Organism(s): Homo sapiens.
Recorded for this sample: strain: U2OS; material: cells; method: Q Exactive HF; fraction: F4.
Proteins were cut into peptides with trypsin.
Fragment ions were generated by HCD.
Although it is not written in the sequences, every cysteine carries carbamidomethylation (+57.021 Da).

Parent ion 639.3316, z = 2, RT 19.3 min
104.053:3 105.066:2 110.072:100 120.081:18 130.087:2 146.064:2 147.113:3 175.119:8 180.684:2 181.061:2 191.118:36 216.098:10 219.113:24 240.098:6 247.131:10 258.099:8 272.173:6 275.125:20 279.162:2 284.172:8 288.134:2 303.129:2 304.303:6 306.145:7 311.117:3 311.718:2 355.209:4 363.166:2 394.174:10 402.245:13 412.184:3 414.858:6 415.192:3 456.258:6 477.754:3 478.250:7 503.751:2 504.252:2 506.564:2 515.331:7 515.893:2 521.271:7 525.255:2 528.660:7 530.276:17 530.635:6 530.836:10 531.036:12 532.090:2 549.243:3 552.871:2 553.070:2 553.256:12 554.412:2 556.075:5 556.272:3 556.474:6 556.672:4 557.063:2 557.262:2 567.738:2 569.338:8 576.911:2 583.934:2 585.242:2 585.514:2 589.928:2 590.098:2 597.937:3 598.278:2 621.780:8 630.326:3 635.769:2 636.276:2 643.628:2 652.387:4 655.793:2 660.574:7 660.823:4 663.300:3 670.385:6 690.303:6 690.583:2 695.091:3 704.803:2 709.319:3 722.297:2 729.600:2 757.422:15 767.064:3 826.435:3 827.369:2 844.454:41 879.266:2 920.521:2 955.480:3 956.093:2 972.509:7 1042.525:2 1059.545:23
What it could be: {"AFSQSSTLTAHK": "99%"}
Chemical formula: C55H88N16O19
Calculated mass: 1276.6412 Da
Precursor error: +5.9 ppm
Neutral mass: 1276.649 Da
Fragment annotation:
immonium H: 110.072
immonium F: 120.081
y1-17: 130.087
y1: 147.113
a2: 191.118
internal SQ: 216.098
b2: 219.113
y2: 284.172
b3-18: 288.134
internal SQS: 303.129
b3: 306.145
y3: 355.209
internal FSQ: 363.166
y4: 456.258
y9-18(2+): 477.754
y9-17(2+): 478.250
y10-18(2+): 521.271
y10(2+): 530.276
y5: 569.338
precursor-18(2+): 630.326
y6: 670.385
b7: 709.319
y7: 757.422
y8-18: 826.435
y8: 844.454
y9-17: 955.480
y9: 972.509
y10-17: 1042.525
y10: 1059.545